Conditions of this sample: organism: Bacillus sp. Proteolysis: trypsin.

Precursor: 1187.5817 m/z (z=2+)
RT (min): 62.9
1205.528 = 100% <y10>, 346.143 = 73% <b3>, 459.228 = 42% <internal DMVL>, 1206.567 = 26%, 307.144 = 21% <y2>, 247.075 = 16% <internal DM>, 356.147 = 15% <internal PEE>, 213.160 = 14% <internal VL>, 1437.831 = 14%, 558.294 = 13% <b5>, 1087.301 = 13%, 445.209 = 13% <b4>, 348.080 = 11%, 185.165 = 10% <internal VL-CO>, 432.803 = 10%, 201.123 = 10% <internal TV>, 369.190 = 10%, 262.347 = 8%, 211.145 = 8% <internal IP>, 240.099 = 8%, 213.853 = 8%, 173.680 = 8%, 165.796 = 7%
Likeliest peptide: VDMVLIQQEIPEETVDEVC[Carbamidomethyl]K
Assignment confidence: 0.90
Not ruled out: none close
Modifications: carbamidomethylation on C19
Elemental formula: C101H168N24O37S2
Calculated mass: 2373.1444 Da
Error: +1.9 ppm
Explained intensity: 73%
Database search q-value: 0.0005
Measured neutral mass: 2373.149 Da